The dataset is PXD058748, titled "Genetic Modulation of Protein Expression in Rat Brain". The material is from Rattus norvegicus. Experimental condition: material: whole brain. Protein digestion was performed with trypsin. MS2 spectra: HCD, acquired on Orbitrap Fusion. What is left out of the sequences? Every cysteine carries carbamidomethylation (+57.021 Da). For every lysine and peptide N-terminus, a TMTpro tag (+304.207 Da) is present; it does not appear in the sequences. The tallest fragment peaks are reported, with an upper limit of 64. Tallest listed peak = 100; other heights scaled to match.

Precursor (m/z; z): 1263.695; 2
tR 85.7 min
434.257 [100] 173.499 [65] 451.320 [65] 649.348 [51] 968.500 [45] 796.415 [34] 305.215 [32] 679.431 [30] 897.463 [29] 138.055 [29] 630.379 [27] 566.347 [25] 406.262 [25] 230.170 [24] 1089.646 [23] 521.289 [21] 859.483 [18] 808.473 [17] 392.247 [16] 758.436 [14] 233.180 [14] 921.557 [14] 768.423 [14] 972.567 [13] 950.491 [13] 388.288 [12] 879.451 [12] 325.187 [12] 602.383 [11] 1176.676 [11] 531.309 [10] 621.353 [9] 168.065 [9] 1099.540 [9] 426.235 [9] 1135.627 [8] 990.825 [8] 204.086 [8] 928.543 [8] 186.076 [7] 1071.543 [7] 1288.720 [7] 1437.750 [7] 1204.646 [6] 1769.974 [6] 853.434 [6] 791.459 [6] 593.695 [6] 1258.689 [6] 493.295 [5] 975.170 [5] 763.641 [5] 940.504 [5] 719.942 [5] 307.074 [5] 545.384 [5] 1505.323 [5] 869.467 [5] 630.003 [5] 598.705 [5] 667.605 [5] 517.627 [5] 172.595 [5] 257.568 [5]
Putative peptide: EPVQTLYSQSPALELDK
Est. probability: 0.99
Modifications: only the fixed ones | Elemental formula: C101[13C]14H186N22[15N]4O36 | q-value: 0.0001 | Order not shown by the fragments: S8-Q9, P11-A12
Assigned peaks: y1 451.320, y2 566.347, y3 679.431, y4 808.473, y5 921.557, y7 1089.646, y8 1176.676, b1 434.257, b2 531.309, b3 630.379, b4 758.436, b5 859.483, b6 972.567, b7 1135.627, b10 1437.750, y14-NH3^2 940.504, b8-H2O 1204.646, a1 406.262, a3 602.383, internal PVQ 325.187, internal PVQT 426.235, tag ion 305.215